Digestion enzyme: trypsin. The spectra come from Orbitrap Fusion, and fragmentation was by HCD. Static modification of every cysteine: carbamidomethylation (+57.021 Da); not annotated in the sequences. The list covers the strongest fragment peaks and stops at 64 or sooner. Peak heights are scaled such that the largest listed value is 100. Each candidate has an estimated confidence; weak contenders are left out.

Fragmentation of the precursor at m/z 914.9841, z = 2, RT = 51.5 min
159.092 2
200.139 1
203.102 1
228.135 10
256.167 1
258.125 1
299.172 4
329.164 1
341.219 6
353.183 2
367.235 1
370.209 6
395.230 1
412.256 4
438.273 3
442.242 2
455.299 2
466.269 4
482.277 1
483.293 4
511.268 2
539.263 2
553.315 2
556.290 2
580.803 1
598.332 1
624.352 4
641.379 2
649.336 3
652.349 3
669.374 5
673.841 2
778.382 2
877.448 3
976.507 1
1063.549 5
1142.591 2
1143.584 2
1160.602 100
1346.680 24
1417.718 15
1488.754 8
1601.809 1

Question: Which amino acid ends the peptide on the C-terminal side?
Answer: Arginine (R).

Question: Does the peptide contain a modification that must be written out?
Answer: No reportable modification.

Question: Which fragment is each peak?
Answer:
649.336 → y(5)
778.382 → y(6) +E
877.448 → y(7) +V
976.507 → y(8) +V
1063.549 → y(9) +S
1160.602 → y(10) +P
580.803 → y(10)^2
1346.680 → y(11) +W
673.841 → y(11)^2
1417.718 → y(12) +A
1488.754 → y(13) +A
228.135 → b(2) +LN
341.219 → b(3) +L
412.256 → b(4) +A
483.293 → b(5) +A
669.374 → b(6) +W
1142.591 → y(10)-H2O
1143.584 → y(10)-NH3
395.230 → b(4)-NH3
466.269 → b(5)-NH3
652.349 → b(6)-NH3
200.139 → a(2)
455.299 → a(5)
641.379 → a(6)
256.167 → int LAA
258.125 → int AW
299.172 → int NLA
329.164 → int AAW
370.209 → int NLAA
442.242 → int LAAW
159.092 → W immonium

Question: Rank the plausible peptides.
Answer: LNLAAWPSVVETMIER
Match probability: 0.99

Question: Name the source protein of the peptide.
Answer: cysteine-S-conjugate beta-lyase (patB, A0A0D8FX10), residues 366 to 381.

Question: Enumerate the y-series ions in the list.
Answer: y5, y6, y7, y8, y9, y10, y11, y12 and y13.

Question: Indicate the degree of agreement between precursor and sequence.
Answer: The computed m/z is 914.9849; the error is therefore -0.9 ppm.